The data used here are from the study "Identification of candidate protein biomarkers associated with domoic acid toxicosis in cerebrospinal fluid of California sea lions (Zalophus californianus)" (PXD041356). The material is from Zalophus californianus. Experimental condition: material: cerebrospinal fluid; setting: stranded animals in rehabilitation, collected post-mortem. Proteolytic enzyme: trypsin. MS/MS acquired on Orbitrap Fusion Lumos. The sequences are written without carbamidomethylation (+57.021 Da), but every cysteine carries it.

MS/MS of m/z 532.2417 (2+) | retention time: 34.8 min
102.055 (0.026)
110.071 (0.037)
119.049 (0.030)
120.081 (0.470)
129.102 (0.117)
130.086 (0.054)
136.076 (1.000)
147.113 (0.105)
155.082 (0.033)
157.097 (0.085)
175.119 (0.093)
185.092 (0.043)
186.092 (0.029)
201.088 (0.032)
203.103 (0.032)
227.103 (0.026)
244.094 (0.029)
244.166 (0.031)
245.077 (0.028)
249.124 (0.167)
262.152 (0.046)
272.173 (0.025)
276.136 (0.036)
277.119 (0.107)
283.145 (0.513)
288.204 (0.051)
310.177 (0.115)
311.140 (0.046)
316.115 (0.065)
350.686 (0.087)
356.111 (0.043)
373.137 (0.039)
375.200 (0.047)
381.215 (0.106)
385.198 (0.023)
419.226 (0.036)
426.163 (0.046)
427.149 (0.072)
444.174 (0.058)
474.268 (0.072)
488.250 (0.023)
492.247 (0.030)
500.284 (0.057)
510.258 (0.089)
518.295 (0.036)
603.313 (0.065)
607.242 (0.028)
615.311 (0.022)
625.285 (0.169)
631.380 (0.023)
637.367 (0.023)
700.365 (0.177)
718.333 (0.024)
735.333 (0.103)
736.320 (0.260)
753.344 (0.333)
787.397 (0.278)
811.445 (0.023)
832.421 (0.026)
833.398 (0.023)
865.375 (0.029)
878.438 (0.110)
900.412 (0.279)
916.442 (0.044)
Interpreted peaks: y1+ +K (147.11), y2+ +Y (310.18), y3+ +A (381.22), y4+ +E (510.26), y5+ +D (625.29), y6+ +Q (753.34), y7+ +F (900.41), b2+ +YF (311.14), y1-H2O+ (129.10), y1-NH3+ (130.09), y4-H2O+ (492.25), y6-H2O+ (735.33), y6-NH3+ (736.32), a2+ (283.15), internal EA (201.09), internal QD (244.09), internal DE (245.08), internal FQ (276.14), internal DEA (316.12), internal QDE (373.14), internal QDEA (444.17), immonium E (102.06), immonium F (120.08), immonium Y (136.08)
Candidates, best first:
  YFQDEAYK (prob. 99%)
Chemical formula: C50H66N10O16 | Calculated mass: 1062.4658 Da | Error: +2.8 ppm | Intensity explained: 64% | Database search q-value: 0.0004 | Stretches of unproven order: none
Probably mixed in: FESPEVAER (2+, m/z 532.26): y1+ (175.12), b2+ (277.12), y3+ (375.20), y4+ (474.27), y5+ (603.31), y6+ (700.37), y7+ (787.40), y8+ (916.44)